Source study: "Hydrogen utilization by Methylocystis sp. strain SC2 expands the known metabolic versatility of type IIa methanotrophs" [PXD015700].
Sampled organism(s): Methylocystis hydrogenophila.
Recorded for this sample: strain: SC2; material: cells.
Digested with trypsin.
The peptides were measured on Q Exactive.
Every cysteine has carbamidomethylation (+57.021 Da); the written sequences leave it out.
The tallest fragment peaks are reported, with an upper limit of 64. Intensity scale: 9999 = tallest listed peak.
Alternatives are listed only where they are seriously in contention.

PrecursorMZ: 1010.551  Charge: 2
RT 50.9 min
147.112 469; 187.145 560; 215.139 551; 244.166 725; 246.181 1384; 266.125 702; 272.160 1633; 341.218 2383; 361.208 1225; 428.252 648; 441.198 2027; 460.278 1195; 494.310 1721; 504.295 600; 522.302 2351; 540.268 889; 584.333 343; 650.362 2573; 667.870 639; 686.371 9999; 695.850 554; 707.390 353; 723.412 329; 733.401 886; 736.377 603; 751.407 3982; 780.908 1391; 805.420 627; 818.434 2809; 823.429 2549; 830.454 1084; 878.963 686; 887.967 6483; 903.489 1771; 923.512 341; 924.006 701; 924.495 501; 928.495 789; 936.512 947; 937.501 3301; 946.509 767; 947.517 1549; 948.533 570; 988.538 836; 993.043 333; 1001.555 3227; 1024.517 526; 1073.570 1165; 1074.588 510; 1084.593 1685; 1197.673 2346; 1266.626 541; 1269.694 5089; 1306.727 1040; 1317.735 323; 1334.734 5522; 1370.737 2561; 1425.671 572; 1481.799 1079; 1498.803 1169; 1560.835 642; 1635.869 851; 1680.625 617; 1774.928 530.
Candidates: {"TLGLHQTPVHLHPEVDVK": "very high, 99%"}
Modifications: none | Cleavages seen: 14 of 17 | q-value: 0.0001 | Source protein: Large ribosomal subunit protein bL9 (rplI, A0ABX6EFB0) | Protein positions: 122-139 | Measured neutral mass: 2019.087 Da
Fragment matches:
147.112 469 <y1>; 187.145 560 <a2>; 215.139 551 <b2>; 244.166 725 <a3>; 246.181 1384 <y2>; 266.125 702 <HQ internal>; 272.160 1633 <b3>; 341.218 2383 <n/a>; 361.208 1225 <y3>; 428.252 648 <n/a>; 441.198 2027 <PEVD internal>; 460.278 1195 <y4>; 494.310 1721 <a5>; 504.295 600 <b5-H2O>; 522.302 2351 <b5>; 540.268 889 <PEVDV internal>; 584.333 343 <PVHLH internal>; 650.362 2573 <b6>; 667.870 639 <b12^2>; 686.371 9999 <y6>; 695.850 554 <n/a>; 707.390 353 <b13-H2O^2>; 723.412 329 <a7>; 733.401 886 <b7-H2O>; 736.377 603 <n/a>; 751.407 3982 <b7>; 780.908 1391 <b14^2>; 805.420 627 <y7-H2O>; 818.434 2809 <y14^2>; 823.429 2549 <y7>; 830.454 1084 <b15^2>; 878.963 686 <b16-H2O^2>; 887.967 6483 <b16^2>; 903.489 1771 <y16^2>; 923.512 341 <n/a>; 924.006 701 <n/a>; 924.495 501 <n/a>; 928.495 789 <b17-H2O^2>; 936.512 947 <y8>; 937.501 3301 <b17^2>; 946.509 767 <n/a>; 947.517 1549 <n/a>; 948.533 570 <n/a>; 988.538 836 <n/a>; 993.043 333 <n/a>; 1001.555 3227 <p-H2O^2>; 1024.517 526 <n/a>; 1073.570 1165 <y9>; 1074.588 510 <n/a>; 1084.593 1685 <b10>; 1197.673 2346 <b11>; 1266.626 541 <n/a>; 1269.694 5089 <y11>; 1306.727 1040 <n/a>; 1317.735 323 <n/a>; 1334.734 5522 <b12>; 1370.737 2561 <y12>; 1425.671 572 <n/a>; 1481.799 1079 <n/a>; 1498.803 1169 <y13>; 1560.835 642 <b14>; 1635.869 851 <y14>; 1680.625 617 <n/a>; 1774.928 530 <b16>.